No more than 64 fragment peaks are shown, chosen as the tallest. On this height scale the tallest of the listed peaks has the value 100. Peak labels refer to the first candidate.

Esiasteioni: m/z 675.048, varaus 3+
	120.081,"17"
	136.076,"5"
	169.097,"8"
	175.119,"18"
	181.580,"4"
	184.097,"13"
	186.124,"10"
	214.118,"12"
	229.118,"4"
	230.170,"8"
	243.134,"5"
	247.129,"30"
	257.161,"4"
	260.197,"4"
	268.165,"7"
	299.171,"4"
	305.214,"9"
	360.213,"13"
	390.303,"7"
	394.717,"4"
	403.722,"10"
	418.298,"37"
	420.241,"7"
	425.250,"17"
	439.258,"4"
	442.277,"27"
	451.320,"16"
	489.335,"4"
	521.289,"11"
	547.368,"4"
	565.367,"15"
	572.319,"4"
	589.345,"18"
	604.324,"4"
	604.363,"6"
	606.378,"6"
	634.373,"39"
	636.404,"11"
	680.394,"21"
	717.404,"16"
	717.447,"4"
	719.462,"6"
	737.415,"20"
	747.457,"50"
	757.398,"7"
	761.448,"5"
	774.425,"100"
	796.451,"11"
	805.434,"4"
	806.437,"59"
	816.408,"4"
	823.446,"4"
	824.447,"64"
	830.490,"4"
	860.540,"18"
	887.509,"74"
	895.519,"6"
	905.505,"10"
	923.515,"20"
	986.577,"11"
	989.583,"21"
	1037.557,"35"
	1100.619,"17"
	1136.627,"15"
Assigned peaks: 120.081: immonium F; 169.097: internal PA; 175.119: y1; 186.124: internal VN-CO; 214.118: internal VN; 257.161: y2-NH3; 268.165: internal PAV; 299.171: internal LGQ; 305.214: tag ion; 390.303: a1; 418.298: b1; 425.250: y4-NH3; 442.277: y4; 565.367: b2; 572.319: y5-NH3; 589.345: y5; 680.394: b3; 717.404: y6; 737.415: b4; 757.398: y7-NH3; 774.425: y7; 796.451: a5; 806.437: b5-H2O; 824.447: b5; 887.509: y8; 895.519: a6; 905.505: b6-H2O; 923.515: b6; 986.577: y9; 1037.557: b7; 1100.619: y10; 1136.627: b8
Assignment: [TMTpro]-LFDGSVNVLGQFPAVR (99%)
Theoretical neutral mass: 2022.1223 Da
Cleavages seen: 13 of 15
From protein: Collagen alpha-3(VI) chain (Col6a3, E9PWQ3)
Protein positions: 840-855
Taxon: Mus musculus
Precursor neutral mass: 2022.122 Da
Termini: one end was not made by the enzyme

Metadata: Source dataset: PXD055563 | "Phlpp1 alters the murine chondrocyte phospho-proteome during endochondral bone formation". Organism(s): Mus musculus. Recorded for this sample: material: chondrocytes; extract: total protein (unenriched); fraction: 07. The proteins were cleaved with trypsin. Instrument for these spectra: Orbitrap Fusion Lumos.